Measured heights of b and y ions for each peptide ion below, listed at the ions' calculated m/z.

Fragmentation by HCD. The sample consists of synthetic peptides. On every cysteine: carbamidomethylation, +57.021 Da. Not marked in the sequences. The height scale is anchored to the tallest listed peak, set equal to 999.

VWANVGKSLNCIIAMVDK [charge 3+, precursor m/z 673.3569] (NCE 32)
147.113;170 y1
262.140;230 y2
286.155;599 b2
357.192;90 b3
361.208;190 y3
471.235;100 b4
492.249;180 y4
563.286;360 y5
570.303;80 b5
615.308;40 b11++
676.370;370 y6
696.373;110 y12++
724.884;440 y13++
774.418;230 y14++
789.454;110 y7
831.439;300 y15++
866.958;999 y16++
949.485;100 y8
959.997;110 y17++
1063.527;120 y9
1176.612;30 y10
1263.644;220 y11
1448.760;40 y13

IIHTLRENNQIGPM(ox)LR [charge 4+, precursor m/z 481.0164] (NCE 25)
227.175;20 b2
266.649;150 y4++
288.203;20 y2
295.160;160 y5++
351.702;20 y6++
364.234;40 b3
364.537;90 b9+++
407.223;100 b10+++
435.238;40 y3
489.280;50 b8++
532.291;390 y4
546.301;250 b9++
565.630;40 y14+++
589.313;909 y5
610.331;999 b10++
666.873;20 b11++
695.383;60 b12++
702.397;70 y6
1091.596;20 b9

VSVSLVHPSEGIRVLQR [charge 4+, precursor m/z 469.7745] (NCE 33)
175.119;60 y1
187.108;170 b2
385.560;20 y10+++
421.272;70 y7++
431.246;150 y11+++
464.269;30 y12+++
486.292;10 b5
501.963;30 y13+++
515.330;10 y4
529.309;60 y9++
530.974;150 y14+++
563.997;30 y15+++
577.836;999 y10++
593.008;50 y16+++
646.365;579 y11++
695.899;280 y12++
752.441;100 y13++
787.457;40 b15++
795.957;290 y14++
841.537;20 y7
1154.664;20 y10

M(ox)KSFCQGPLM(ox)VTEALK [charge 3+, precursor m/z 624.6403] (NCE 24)
147.113;220 y1
276.138;130 b2
331.234;30 y3
335.638;100 b5++
399.667;150 b6++
404.218;40 y7++
428.178;270 b7++
460.277;90 y4
476.704;120 b8++
509.286;999 y9++
533.246;190 b9++
537.797;659 y10++
561.324;300 y5
601.826;150 y11++
606.764;240 b10++
656.298;90 b11++
660.393;460 y6
670.269;120 b5
681.841;100 y12++
771.344;40 b13++
798.327;280 b6
798.892;120 y14++
806.862;50 b14++
807.428;609 y7
855.349;430 b7
920.512;230 y8
1017.565;509 y9
1074.586;340 y10
1202.645;30 y11

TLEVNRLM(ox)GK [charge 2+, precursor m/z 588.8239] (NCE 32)
147.113;120 y1
204.134;290 y2
215.139;979 b2
344.182;390 b3
351.170;110 y3
417.237;120 y7++
443.250;30 b4
464.254;60 y4
481.758;490 y8++
487.260;10 b8++
515.771;20 b9++
538.300;340 y9++
620.355;60 y5
713.394;130 b6
734.398;380 y6
826.478;100 b7
833.466;460 y7
962.509;999 y8
973.514;130 b8
1030.535;50 b9
1075.593;40 y9

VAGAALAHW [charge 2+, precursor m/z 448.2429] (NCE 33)
171.113;659 b2
205.097;220 y1
228.134;250 b3
299.171;50 b4
342.156;999 y2
413.193;340 y3
526.277;200 y4
597.314;300 y5
668.352;110 y6
725.373;829 y7
796.410;490 y8

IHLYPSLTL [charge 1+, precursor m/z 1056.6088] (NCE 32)
251.150;519 b2
364.234;999 b3
527.298;250 b4
530.318;240 y5
693.382;180 y6
711.382;30 b6
806.466;40 y7
824.466;50 b7
925.514;40 b8
943.525;60 y8

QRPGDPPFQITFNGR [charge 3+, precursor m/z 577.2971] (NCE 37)
175.119;210 y1
232.140;20 y2
277.638;40 b5++
285.167;80 b2
326.164;130 b6++
346.183;90 y3
374.690;170 b7++
448.225;30 b8++
493.252;240 y4
512.254;30 b9++
554.268;999 b5
588.812;60 y10++
594.299;589 y5
651.321;280 b6
707.383;420 y6
835.442;180 y7
895.442;30 b8
982.510;90 y8
1023.501;70 b9
1079.563;30 y9

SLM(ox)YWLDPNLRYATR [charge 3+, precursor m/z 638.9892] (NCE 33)
175.119;60 y1
201.123;70 b2
348.159;80 b3
495.778;999 y8++
510.267;10 y4
553.291;60 y9++
609.833;170 y10++
702.873;270 y11++
784.404;310 y12++
857.922;50 y13++
990.548;10 y8

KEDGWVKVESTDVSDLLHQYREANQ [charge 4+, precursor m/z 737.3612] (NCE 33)
147.076;999 y1
258.145;31 b2
261.119;42 y2
373.172;52 b3
461.199;31 y4
471.756;94 b8++
523.244;198 y8++
616.273;114 b5
617.300;94 y5
636.328;62 y10++
680.341;73 b18+++
687.830;83 b12++
715.341;312 b6
737.358;655 y12++
780.363;167 y6
786.892;94 y13++
838.394;104 b15++
843.436;94 b7
844.405;94 y14++
872.429;62 b22+++
894.929;94 y15++
896.108;83 b23+++
908.422;260 y7
938.445;135 y16++
942.504;62 b8
1002.966;114 y17++
1045.481;239 y8
1052.501;83 y18++
1116.548;73 y19++
1158.565;83 y9

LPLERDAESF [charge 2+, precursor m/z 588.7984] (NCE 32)
166.086;669 y1
211.144;260 b2
253.118;609 y2
324.228;20 b3
362.703;10 b6++
398.222;20 b7++
453.271;20 b4
462.743;80 b8++
506.259;50 b9++
532.256;929 y9++
609.372;20 b5
795.436;70 b7
853.369;460 y7
924.479;470 b8
966.453;999 y8
1011.511;150 b9
1063.505;759 y9